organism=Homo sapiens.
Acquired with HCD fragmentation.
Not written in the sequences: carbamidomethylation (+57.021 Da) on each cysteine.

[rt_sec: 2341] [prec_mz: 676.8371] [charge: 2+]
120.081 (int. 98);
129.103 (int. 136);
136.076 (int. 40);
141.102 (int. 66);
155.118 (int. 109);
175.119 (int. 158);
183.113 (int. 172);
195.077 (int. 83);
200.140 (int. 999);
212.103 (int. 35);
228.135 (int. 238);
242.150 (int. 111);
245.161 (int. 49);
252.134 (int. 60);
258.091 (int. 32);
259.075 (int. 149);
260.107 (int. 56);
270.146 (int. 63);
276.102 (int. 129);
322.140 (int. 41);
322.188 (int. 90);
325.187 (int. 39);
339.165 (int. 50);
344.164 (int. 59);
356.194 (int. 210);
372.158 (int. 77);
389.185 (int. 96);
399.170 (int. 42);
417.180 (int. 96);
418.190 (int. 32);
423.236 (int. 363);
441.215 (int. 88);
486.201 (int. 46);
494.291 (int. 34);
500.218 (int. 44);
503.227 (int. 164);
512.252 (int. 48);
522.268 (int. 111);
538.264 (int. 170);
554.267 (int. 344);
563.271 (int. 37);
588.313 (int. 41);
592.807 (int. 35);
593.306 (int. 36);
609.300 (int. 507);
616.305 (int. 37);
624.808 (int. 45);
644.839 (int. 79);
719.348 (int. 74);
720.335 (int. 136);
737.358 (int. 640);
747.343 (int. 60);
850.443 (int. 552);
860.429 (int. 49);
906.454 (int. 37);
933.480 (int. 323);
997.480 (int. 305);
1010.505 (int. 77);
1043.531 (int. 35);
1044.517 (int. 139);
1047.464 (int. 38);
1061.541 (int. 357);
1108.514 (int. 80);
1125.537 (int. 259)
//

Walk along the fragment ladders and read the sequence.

The precursor at m/z 676.8371, charge 2+, has a neutral mass of 1351.660 Da.

y series, reading in from the C-terminus, initial value water plus a proton (19.018):
y1 175.119: +156.101 = R
y2 322.188: +147.069 = F
y3 423.236: +101.048 = T
y4 538.264: +115.028 = D
y5 609.300: +71.036 = A
y6 737.358: +128.058 = Q
y7 850.443: +113.085 = L/I
y8 997.480: +147.037 = M(+15.99)
y9 1125.537: +128.057 = Q
Gap from the last y ion to MH+: 227.13 = a gap, perhaps A + R, or L/I + N, or Q + V

Series: b; read from: N-terminus; start: a proton (1.007):
b2 228.135: +227.128 = a gap, perhaps A + R, or L/I + N, or Q + V
b3 356.194: +128.059 = Q
b4 503.227: +147.033 = M(+15.99)

Result: [227.128 Da]QM[Oxidation]LQADTFR, incomplete where a mass is shown. L = Leu or Ile.

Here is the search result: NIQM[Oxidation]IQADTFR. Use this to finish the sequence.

NI weighs 227.127, for the gap of 227.128.
Peptide mass: 1351.655 Da (calculated).

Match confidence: secure, 99%
What each peak is:
  200.140 a2
  737.358 y6
  850.443 y7
  609.300 y5
  423.236 y3
  1061.541 y9-CH4SO
  554.267 y9-H2O 2+
  933.480 y8-CH4SO
  997.480 y8
  1125.537 y9
  228.135 b2
  356.194 b3
  538.264 y4
  503.227 b4
  175.119 y1
  720.335 y6-NH3
  276.102 int QM[Oxidation]
  242.150 int IQ
  120.081 Imm-F
  389.185 int IQM[Oxidation]
  322.188 y2
  1108.514 y9-NH3
  644.839 precursor-CH4SO 2+
  719.348 y6-H2O
  339.165 b3-NH3
  486.201 b4-NH3
  563.271 y9 2+